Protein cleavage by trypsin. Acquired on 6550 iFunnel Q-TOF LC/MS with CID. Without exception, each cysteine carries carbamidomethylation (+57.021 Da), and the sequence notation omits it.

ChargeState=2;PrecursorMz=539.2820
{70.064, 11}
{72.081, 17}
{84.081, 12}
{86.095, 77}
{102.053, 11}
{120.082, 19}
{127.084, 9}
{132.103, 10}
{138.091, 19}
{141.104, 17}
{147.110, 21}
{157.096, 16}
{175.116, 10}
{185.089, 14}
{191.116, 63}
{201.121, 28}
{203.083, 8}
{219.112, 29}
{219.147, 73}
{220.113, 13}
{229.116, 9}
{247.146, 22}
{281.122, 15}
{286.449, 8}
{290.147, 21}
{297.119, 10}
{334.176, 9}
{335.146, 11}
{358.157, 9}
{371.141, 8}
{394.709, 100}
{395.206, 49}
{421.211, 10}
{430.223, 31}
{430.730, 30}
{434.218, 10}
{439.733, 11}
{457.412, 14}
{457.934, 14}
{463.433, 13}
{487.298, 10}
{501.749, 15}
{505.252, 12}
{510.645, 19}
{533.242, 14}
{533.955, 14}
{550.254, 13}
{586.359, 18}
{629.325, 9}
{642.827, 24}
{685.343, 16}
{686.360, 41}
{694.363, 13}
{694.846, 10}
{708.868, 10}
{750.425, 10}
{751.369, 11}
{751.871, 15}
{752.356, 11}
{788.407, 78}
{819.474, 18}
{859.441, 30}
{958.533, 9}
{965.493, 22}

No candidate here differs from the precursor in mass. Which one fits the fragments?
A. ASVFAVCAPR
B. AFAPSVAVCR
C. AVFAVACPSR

Final answer: B, AFAPSVAVCR. Match counts for b and y ions: 1 for A, 10 for B and 1 for C.

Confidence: near certain
Peak assignments: 175.116: y1; 335.146: y2; 434.218: y3; 505.252: y4; 788.407: y7; 394.709: y7²⁺; 859.441: y8; 430.223: y8²⁺; 219.112: b2; 290.147: b3; 421.211: y8-H2O²⁺; 191.116: a2; 70.064: immonium P; 72.081: immonium V; 120.082: immonium F